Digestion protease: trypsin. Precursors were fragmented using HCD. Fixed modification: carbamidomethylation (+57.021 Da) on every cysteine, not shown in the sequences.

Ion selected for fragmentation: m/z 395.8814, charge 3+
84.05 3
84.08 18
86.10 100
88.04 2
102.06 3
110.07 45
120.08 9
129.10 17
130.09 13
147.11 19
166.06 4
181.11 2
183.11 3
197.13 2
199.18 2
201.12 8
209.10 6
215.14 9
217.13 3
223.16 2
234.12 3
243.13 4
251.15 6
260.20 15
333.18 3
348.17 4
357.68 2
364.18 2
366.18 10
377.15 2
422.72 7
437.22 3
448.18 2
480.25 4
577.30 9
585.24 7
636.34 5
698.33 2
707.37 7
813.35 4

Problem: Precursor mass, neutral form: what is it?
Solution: Evaluating 3 × (m/z − 1.00728) gives 1184.622 Da.

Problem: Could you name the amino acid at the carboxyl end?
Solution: It is lysine (K).

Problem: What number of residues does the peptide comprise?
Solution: It has 11 residues.

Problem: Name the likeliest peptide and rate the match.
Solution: LDIHAGGFDLK (99%)

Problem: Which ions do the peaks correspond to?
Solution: imm K-NH3 84.08, imm L/I 86.10, imm D 88.04, imm H 110.07, imm F 120.08, y1-H2O 129.10, y1-NH3 130.09, y1 147.11, internal HA-CO 181.11, a2 201.12, internal HA 209.10, internal IH-CO 223.16, internal IH 251.15, y2 260.20, internal DIH 366.18, internal GGFD 377.15, y8(2+) 422.72, internal DIHA 437.22, y6 636.34, y7 707.37

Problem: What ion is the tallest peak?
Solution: m/z: 86.10 | Ion: imm L/I | Description: the immonium ion of leucine or isoleucine